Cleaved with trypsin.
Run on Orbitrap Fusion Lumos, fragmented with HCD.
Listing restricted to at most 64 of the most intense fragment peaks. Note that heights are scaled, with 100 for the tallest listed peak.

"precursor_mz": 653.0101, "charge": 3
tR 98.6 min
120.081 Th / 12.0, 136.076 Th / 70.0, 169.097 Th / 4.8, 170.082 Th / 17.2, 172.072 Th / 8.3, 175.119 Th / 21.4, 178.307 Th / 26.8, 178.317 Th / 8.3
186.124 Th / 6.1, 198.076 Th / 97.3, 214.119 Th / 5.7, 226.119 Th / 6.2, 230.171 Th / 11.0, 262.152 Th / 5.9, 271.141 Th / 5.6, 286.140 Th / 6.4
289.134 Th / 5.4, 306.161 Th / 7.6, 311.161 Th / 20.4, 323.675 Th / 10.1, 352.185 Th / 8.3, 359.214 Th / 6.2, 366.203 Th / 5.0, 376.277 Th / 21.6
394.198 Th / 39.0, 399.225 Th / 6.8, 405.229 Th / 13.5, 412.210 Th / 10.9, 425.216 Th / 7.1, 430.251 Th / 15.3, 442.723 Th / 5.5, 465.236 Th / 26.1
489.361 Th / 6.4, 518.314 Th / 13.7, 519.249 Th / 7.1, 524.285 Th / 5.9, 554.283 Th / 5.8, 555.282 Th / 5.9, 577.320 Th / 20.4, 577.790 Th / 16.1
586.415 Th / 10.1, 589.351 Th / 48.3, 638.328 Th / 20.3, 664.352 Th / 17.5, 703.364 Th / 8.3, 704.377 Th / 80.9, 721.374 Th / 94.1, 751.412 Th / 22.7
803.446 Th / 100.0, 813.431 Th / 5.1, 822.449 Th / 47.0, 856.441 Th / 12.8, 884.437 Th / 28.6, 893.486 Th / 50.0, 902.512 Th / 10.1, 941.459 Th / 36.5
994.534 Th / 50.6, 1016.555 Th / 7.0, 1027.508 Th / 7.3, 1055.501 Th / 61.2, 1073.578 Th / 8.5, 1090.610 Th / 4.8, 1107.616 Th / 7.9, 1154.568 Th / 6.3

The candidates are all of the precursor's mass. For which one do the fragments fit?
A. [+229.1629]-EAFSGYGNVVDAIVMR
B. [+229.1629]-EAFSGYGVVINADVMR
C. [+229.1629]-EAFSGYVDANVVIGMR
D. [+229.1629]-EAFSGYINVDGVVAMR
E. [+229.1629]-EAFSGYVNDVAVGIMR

Choose A, [+229.1629]-EAFSGYGNVVDAIVMR. Counting the matched b and y ions gives 19 for A, 12 for B, 9 for C, 9 for D and 9 for E.

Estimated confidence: 0.99
Assignments:
175.12,y1
306.16,y2
405.23,y3
518.31,y4
589.35,y5
704.38,y6
803.45,y7
902.51,y8
1016.56,y9
1073.58,y10
359.21,b1
430.25,b2
577.32,b3
664.35,b4
721.37,b5
884.44,b6
941.46,b7
1055.50,b8
1154.57,b9
289.13,y2-NH3
638.33,y12-H2O++
703.36,b5-H2O
856.44,a6
1027.51,a8
172.07,GN internal
186.12,NV-CO internal
214.12,NV internal
271.14,GNV internal
286.14,VDA internal
399.23,VDAI internal
120.08,immonium F
136.08,immonium Y
230.17,intact tag